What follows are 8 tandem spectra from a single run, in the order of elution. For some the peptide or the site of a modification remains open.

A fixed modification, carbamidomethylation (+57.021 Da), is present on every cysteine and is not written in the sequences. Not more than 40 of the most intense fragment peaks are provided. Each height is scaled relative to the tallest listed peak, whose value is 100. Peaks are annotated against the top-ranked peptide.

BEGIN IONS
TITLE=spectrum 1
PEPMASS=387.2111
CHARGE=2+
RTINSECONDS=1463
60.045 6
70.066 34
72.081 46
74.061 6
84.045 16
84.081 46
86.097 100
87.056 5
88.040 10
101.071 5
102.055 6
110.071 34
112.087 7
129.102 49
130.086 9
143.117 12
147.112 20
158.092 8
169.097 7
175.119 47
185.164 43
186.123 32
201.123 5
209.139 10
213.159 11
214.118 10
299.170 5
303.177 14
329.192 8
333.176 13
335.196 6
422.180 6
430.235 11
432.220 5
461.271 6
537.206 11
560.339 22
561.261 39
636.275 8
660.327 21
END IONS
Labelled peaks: nothing assigned
ID: no reliable match

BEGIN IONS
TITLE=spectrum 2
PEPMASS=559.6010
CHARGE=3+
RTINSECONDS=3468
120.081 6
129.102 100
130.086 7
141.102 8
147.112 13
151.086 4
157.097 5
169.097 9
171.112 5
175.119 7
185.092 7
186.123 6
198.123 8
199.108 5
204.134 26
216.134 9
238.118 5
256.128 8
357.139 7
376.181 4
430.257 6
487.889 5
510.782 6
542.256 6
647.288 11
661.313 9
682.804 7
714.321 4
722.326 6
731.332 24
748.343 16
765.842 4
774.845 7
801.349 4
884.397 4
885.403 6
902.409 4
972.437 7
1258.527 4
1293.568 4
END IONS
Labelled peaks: nothing assigned
ID: unassigned

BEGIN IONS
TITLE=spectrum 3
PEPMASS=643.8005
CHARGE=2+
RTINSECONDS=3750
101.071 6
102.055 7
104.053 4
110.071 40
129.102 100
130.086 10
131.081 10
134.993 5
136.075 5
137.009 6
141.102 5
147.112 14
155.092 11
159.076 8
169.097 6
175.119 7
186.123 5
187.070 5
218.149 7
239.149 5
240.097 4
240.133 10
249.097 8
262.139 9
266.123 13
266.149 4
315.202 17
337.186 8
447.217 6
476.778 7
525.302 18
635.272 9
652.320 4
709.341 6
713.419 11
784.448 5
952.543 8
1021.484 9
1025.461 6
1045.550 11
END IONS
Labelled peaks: nothing assigned
ID: not identified

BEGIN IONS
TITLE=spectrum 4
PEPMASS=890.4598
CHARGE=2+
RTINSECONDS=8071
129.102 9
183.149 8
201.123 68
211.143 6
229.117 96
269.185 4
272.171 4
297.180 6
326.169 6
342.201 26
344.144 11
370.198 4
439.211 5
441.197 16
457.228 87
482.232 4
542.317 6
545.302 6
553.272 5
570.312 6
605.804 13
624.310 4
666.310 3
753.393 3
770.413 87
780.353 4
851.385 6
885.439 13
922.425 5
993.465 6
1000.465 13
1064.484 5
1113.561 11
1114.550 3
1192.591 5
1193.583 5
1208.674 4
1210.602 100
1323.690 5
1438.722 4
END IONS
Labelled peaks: nothing assigned
ID: no confident match

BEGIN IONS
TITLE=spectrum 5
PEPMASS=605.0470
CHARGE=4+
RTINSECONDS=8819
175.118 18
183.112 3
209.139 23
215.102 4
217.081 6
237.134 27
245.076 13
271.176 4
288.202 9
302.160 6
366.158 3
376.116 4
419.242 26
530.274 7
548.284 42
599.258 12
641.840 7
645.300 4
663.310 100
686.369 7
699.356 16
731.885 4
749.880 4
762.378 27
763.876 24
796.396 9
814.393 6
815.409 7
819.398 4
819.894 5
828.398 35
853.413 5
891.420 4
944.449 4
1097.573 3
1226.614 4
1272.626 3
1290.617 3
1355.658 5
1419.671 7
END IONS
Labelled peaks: nothing assigned
ID: unknown

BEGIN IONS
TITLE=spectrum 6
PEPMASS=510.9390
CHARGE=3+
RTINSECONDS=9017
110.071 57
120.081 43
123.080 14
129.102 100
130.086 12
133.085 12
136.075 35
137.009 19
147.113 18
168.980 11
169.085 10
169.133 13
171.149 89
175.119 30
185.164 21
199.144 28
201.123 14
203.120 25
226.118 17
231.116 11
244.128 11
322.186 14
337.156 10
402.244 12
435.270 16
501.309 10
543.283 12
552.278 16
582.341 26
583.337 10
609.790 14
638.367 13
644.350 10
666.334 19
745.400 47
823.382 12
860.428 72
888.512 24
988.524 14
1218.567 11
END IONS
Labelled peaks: imm F at 120.08, imm Y at 136.08, a2+ at 171.15, y1+ at 175.12, b2+ at 199.14, internal-DK at 244.13, y2+ at 322.19, y3+ at 435.27, y8++ at 552.28, y4+ at 582.34, y9++ at 609.79, y10++ at 666.33, y5+ at 745.40, y6+ at 860.43, y7+ at 988.52, y9+ at 1218.57
ID: VVLDDKDYFLFR with an M+1 precursor (90%)
Modifications: none

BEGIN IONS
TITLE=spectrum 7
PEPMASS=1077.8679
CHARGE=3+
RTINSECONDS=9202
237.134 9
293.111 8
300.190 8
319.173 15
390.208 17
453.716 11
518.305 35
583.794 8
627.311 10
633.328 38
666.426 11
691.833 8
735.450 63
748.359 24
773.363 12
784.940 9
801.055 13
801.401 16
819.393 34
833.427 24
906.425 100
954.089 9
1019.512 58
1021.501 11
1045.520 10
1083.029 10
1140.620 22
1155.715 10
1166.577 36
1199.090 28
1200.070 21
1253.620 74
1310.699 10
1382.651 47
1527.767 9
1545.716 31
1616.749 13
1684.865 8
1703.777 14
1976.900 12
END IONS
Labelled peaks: nothing assigned
ID: no peptide assigned

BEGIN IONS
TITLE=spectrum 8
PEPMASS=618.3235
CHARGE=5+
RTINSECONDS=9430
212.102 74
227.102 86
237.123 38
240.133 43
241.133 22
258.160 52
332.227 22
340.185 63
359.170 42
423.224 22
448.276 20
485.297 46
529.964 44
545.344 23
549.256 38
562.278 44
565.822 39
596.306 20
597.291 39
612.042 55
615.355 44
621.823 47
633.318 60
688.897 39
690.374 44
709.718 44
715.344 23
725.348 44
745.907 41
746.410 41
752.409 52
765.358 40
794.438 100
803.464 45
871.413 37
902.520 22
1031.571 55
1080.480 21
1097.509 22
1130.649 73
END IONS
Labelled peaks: nothing assigned
ID: no reliable match

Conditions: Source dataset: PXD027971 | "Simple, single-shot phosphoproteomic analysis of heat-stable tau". Organisms in this study: Macaca mulatta and Rattus norvegicus. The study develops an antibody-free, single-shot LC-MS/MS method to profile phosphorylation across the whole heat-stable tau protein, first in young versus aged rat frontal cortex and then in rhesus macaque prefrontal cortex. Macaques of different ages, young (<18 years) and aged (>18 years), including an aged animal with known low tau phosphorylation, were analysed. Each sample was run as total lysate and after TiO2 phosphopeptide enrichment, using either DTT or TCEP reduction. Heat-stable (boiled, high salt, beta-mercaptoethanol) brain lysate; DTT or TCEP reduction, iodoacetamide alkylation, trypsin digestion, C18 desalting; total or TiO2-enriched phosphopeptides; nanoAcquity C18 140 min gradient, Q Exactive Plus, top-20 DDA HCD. The sample: material: dorsolateral prefrontal cortex; time: 28.6 years of age; age group: aged; extract: heat-stable fraction, total lysate (unenriched). The sample was digested using trypsin.